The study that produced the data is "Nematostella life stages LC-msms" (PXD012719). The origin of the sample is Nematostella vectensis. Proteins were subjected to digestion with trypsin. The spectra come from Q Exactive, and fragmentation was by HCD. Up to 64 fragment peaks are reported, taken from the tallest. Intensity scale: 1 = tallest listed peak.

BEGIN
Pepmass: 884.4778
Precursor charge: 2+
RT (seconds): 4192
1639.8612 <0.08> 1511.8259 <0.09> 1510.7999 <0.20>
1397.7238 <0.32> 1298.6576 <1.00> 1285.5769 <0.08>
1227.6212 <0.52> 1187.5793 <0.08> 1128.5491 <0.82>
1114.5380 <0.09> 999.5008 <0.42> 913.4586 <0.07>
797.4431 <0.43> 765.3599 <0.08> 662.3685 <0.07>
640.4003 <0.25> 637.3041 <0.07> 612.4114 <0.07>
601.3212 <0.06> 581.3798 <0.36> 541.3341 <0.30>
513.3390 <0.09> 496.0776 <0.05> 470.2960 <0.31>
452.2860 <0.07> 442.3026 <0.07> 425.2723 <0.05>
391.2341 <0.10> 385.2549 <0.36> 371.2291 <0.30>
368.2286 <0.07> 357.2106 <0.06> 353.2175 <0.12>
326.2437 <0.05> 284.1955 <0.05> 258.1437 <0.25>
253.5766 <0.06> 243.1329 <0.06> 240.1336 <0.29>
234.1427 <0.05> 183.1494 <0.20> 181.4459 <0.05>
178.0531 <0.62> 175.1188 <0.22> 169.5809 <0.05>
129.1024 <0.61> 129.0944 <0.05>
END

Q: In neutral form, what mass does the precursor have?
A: 1766.941 Da, calculated as (m/z − 1.00728) × 2.

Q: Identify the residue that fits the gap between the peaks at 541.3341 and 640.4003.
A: Between the peaks lies a gap of 99.0662, matching valine (V), for which the residue mass is 99.0684.

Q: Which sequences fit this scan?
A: KELVAVESDSEPVPIR [high]

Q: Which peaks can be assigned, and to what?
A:
y1 175.1188
b2-H2O 240.1336
internal-EL 243.1329
b2 258.1437
internal-LVA 284.1955
b3-H2O 353.2175
y3-NH3 368.2286
b3 371.2291
y3 385.2549
a4 442.3026
b4-H2O 452.2860
b4 470.2960
a5 513.3390
b5 541.3341
y5 581.3798
b6 640.4003
y7 797.4431
y9 999.5008
y10 1128.5491
b11 1187.5793
y11 1227.6212
y12 1298.6576
y13 1397.7238
y14 1510.7999
y15 1639.8612

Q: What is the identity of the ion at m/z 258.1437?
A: m/z 258.1437: b2, the first 2 residues (KE), charge 1+.

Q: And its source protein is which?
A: Uncharacterized protein (NEMVEDRAFT_v1g100451, A7S119), residues 126 to 141.

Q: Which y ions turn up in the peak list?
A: y1, y3, y5, y7, y9, y10, y11, y12, y13, y14 and y15.

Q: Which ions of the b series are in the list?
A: b2, b3, b4, b5, b6 and b11.